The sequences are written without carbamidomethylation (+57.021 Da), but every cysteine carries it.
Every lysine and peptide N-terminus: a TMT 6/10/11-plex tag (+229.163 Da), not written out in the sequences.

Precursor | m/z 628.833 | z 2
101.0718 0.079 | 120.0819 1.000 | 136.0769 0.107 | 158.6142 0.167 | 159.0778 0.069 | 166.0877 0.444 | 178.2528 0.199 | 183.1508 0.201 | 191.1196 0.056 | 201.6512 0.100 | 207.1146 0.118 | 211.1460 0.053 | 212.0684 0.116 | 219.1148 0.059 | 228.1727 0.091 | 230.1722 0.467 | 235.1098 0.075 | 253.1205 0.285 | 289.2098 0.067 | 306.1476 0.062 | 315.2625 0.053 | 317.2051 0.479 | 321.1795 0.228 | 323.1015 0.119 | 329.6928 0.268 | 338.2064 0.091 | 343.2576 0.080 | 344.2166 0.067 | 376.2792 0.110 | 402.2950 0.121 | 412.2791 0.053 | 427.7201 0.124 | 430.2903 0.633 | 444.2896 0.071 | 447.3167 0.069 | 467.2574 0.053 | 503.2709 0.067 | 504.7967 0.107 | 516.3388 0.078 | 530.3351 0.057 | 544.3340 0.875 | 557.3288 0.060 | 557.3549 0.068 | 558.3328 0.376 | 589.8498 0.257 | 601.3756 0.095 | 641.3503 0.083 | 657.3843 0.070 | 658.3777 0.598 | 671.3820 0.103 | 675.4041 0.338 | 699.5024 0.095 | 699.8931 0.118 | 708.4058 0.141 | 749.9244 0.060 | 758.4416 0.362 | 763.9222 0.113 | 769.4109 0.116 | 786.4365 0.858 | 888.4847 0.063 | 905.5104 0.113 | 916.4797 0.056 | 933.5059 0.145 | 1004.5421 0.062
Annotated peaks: imm Q at 101.0718, imm F at 120.0819, int. AS at 159.0778, y1 at 166.0877, int. FA-CO at 191.1196, int. FA at 219.1148, whole tag at 230.1722, y2-H2O at 235.1098, y2 at 253.1205, a1 at 289.2098, y3-H2O at 306.1476, b1 at 317.2051, a2 at 402.2950, b2-H2O at 412.2791, b2 at 430.2903, a3 at 516.3388, b3 at 544.3340, b4-NH3 at 641.3503, b4 at 658.3777, a5 at 758.4416, b5-NH3 at 769.4109, b5 at 786.4365, a6 at 905.5104, b6-NH3 at 916.4797, b6 at 933.5059, b7 at 1004.5421
ID: SLNNQFASF
Confidence: very high, 99%
Calculated monoisotopic mass: 1255.6400 Da; Share of listed intensity explained: 61%; Cleavages seen: 8 of 8; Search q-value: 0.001; Observed mass: 1255.651 Da

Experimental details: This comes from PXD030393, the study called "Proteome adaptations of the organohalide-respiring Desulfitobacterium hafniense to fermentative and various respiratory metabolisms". Species sampled: Desulfitobacterium hafniense DCB-2. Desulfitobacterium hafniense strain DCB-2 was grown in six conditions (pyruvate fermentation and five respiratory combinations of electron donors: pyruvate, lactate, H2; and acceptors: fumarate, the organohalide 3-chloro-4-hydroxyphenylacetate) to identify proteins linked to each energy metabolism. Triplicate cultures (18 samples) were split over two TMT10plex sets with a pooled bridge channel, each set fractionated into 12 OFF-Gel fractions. The sample: strain: DCB-2; material: cells; extract: OFF-Gel peptide fraction; fraction: 07. Protease: trypsin. Acquisition details: instrument Orbitrap Fusion Lumos, fragmentation HCD.